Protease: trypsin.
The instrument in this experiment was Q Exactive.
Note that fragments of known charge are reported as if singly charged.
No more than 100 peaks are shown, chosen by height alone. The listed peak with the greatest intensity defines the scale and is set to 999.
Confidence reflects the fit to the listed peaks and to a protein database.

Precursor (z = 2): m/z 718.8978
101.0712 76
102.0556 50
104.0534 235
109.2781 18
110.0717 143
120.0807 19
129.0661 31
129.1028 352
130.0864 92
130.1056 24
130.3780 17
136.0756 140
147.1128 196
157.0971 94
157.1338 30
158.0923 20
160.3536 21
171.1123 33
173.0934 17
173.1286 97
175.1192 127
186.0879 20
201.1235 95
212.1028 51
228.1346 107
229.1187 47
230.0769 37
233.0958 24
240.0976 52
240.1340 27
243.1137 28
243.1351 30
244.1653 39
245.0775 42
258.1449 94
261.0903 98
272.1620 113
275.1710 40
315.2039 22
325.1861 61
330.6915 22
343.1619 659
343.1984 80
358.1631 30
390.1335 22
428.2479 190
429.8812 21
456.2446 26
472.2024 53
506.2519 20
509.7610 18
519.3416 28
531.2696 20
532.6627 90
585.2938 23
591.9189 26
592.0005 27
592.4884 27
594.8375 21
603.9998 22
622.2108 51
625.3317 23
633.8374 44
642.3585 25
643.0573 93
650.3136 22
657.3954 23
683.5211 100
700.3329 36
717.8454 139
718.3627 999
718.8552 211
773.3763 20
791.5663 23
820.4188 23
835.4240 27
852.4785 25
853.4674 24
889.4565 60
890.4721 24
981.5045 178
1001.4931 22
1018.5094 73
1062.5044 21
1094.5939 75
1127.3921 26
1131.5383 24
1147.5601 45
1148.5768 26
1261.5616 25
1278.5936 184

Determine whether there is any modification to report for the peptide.
Nope.

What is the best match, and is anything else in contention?
LGTAIEQVHNVQK (high, 99%)

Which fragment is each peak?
[(101.0712, "imm(Q)"), (102.0556, "imm(E)"), (110.0717, "imm(H)"), (129.1028, "y1-H2O"), (130.0864, "y1-NH3"), (130.1056, "y1-H2O iso1"), (147.1128, "y1"), (171.1123, "b2"), (244.1653, "a3"), (258.1449, "y2-NH3"), (272.1620, "b3"), (275.1710, "y2"), (315.2039, "a4"), (325.1861, "b4-H2O"), (343.1984, "b4"), (625.3317, "y5"), (633.8374, "y11++"), (852.4785, "y7"), (981.5045, "y8"), (1094.5939, "y9")]

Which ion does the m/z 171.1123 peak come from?
The signal at m/z 171.1123 is annotated b2: the first 2 residues (LG), charge 1+.

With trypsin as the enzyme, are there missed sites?
None were missed.